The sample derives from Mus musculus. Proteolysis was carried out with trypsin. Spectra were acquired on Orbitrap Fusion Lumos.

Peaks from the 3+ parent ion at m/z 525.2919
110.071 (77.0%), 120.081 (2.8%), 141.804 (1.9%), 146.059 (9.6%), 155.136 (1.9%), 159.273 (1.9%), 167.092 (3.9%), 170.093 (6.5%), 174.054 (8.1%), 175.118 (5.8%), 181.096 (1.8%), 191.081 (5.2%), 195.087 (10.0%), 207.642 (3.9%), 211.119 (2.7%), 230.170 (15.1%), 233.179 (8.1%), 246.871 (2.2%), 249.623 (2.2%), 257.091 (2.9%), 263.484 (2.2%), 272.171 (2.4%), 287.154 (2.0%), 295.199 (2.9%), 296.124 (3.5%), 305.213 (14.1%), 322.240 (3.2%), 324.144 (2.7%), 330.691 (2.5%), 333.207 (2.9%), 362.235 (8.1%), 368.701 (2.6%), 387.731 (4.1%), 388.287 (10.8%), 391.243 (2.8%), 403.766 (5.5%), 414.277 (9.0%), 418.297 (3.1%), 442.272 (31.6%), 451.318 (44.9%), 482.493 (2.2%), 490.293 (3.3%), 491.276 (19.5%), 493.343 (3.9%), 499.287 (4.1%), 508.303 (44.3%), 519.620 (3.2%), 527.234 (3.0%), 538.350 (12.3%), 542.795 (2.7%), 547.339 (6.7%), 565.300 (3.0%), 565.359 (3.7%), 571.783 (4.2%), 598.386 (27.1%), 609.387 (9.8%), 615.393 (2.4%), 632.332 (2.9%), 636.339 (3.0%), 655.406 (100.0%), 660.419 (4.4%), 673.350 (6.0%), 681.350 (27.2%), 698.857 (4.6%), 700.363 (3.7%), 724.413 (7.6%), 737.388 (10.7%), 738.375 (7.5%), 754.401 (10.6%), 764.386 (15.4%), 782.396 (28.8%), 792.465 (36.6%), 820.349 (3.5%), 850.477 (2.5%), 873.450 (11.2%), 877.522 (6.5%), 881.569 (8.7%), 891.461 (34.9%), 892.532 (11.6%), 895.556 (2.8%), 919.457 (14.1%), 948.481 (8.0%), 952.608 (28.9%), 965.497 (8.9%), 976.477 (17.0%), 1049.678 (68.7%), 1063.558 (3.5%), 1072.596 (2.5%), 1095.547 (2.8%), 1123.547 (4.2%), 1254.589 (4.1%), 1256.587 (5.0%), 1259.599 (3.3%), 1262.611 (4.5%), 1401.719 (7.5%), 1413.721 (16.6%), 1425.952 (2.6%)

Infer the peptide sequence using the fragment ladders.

The precursor at m/z 525.2919 with charge 3+ has a neutral mass of 1572.854 Da.

y fragments, read from the C-terminus, starting with one water and one proton (19.018):
y1 451.318: +432.300 = K(+304.21)
y2 598.386: +147.068 = F
y3 655.406: +57.020 = G
y4 792.465: +137.059 = H
Beyond the last y ion, up to the whole peptide (MH+): 781.40 = unidentified residues

b-ion ladder, read starting at the N-terminus, from a single proton (1.007):
b1 362.235: +361.228 = G with the terminal +304.21
b2 491.276: +129.041 = E
b3 681.350: +190.074 = W(+3.99)
b4 782.396: +101.046 = T
b5 919.457: +137.061 = H
b6 976.477: +57.020 = G
b7 1123.547: +147.070 = F
(MH+ - H2O) less the final b ion: 432.30 = K(+304.21)

matched_peptide = [+304.2071]-GEW[+3.9949]THGFK[+304.2071]; calculated_mass = 1572.855 Da.

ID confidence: high, 90%
Peak identities: Imm-H 110.071; Imm-F 120.081; HG-CO internal 167.092; HG internal 195.087; cleaved tag 305.213; b1 362.235; y1 451.318; b2 491.276; parent-NH3^3 519.620; y2 598.386; y3 655.406; b3 681.350; a4 754.401; b4-H2O 764.386; b4 782.396; y4 792.465; a5 891.461; b5 919.457; a6 948.481; b6 976.477; a7 1095.547; b7 1123.547